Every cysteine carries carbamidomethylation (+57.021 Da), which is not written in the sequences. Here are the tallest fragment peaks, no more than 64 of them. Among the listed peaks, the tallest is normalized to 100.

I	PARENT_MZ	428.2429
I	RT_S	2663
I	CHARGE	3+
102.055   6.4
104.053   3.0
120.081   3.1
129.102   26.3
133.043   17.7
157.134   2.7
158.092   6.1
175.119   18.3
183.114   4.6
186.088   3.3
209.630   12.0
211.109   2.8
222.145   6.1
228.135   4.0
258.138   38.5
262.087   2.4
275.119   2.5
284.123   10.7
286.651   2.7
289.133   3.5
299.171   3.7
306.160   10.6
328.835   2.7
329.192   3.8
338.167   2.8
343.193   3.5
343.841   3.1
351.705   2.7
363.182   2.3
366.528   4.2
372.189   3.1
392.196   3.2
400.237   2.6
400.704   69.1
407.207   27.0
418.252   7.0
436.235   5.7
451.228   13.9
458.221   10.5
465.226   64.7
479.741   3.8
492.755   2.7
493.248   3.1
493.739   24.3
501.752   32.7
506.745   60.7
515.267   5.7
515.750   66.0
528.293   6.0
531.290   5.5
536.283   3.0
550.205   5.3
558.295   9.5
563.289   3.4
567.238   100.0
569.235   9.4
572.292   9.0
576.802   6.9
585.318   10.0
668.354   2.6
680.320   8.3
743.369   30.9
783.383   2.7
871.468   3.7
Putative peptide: LNALKPDNRIE, highly likely, 85%; alternatively none of these, less likely, 15%
Formula: C55H95N17O18 | Calculated monoisotopic mass: 1281.7041 Da | Bonds covered: 6 of 10 | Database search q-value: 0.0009 | Observed mass: 1281.707 Da
Ions assigned:
102.055 E immonium
211.109 b2-NH3
228.135 b2
299.171 b3
363.182 y6-H2O++
372.189 y6++
436.235 y7++
528.293 y9++
531.290 y4
576.802 y10-NH3++
585.318 y10++
743.369 y6
871.468 y7

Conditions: Metaproteomic survey of 17 fermented foods, each analysed in triplicate, to measure how much microbial protein contributes to the food proteome. This subset holds three tempeh runs. Sample conditions: material: tempeh; extract: SDS lysate, S-Trap tryptic peptides. The digesting enzyme was trypsin. The fragmentation method was HCD, and the measurements were made on Orbitrap Exploris 480.